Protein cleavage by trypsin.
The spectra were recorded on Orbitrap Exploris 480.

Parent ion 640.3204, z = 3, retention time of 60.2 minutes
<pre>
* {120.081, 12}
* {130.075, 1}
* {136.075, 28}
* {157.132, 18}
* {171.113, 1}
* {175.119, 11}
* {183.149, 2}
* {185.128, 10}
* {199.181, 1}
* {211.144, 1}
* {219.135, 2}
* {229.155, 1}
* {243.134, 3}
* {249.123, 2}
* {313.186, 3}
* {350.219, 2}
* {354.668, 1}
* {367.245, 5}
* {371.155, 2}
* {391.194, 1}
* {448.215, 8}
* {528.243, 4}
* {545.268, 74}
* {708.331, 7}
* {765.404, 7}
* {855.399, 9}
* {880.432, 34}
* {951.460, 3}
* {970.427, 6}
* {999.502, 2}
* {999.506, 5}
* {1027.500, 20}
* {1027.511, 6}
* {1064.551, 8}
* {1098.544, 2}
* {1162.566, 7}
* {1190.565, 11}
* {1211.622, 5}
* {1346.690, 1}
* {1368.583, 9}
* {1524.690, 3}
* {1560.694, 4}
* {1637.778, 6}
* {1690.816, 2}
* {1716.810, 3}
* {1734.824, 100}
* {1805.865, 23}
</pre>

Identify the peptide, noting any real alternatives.
IAPLRPWDDFYPGTDR, probability 99%

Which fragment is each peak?
y1 = 175.119; y3 = 391.194; y4 = 448.215; y5 = 545.268; y6 = 708.331; y6^2 = 354.668; y7 = 855.399; y8 = 970.427; y11 = 1368.583; y12 = 1524.690; y13 = 1637.778; y14 = 1734.824; y15 = 1805.865; b2 = 185.128; b9 = 1064.551; b10 = 1211.622; y5-NH3 = 528.243; y14-H2O = 1716.810; a2 = 157.132; int(PL-CO) = 183.149; int(PL) = 211.144; int(PLR) = 367.245; int(PGTD) = 371.155; int(PLRPWD) = 765.404; immonium F = 120.081; immonium Y = 136.075

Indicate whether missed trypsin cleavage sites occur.
Zero missed sites.